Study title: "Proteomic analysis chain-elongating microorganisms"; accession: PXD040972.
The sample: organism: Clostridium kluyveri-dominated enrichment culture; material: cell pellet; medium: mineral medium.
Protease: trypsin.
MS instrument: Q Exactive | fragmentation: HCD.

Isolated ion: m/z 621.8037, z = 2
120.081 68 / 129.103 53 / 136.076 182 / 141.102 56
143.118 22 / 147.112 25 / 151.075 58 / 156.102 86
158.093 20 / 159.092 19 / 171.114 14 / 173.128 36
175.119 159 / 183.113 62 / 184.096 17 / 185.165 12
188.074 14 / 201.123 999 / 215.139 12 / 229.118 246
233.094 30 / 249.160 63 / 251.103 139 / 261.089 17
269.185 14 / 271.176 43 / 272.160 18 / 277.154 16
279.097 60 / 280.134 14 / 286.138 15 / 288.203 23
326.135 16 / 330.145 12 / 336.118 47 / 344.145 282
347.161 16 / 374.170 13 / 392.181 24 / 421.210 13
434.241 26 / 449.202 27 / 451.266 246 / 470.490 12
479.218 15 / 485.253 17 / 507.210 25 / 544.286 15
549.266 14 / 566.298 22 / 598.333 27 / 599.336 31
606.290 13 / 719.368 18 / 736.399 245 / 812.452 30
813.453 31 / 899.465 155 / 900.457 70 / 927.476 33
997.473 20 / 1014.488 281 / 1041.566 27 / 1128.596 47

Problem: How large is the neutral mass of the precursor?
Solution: 1241.593 Da, from (m/z − 1.00728) × 2.

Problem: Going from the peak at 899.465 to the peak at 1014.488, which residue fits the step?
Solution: Observed difference: 115.023. Matching residue: aspartate (D). Residue mass: 115.027.

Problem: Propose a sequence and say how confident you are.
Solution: DIDYLGDYLR - 0.99

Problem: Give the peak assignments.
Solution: 175.119 (y1) | 288.203 (y2) | 451.266 (y3) | 566.298 (y4) | 736.399 (y6) | 899.465 (y7) | 1014.488 (y8) | 229.118 (b2) | 344.145 (b3) | 507.210 (b4) | 158.093 (y1-NH3) | 271.176 (y2-NH3) | 434.241 (y3-NH3) | 549.266 (y4-NH3) | 606.290 (y5-NH3) | 719.368 (y6-NH3) | 326.135 (b3-H2O) | 201.123 (a2) | 143.118 (int. LG-CO) | 171.114 (int. LG) | 249.160 (int. YL-CO) | 251.103 (int. DY-CO) | 277.154 (int. YL) | 279.097 (int. DY) | 286.138 (int. LGD) | 336.118 (int. GDY) | 392.181 (int. IDY) | 449.202 (int. DYLG) | 136.076 (immonium Y)

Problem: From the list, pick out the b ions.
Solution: b2, b3 and b4.

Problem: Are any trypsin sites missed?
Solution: Zero missed sites.

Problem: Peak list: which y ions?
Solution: y1, y2, y3, y4, y6, y7 and y8.

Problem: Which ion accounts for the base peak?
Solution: The peak at m/z 201.123 belongs to a2, i.e. the first 2 residues (DI), charge 1+, minus CO.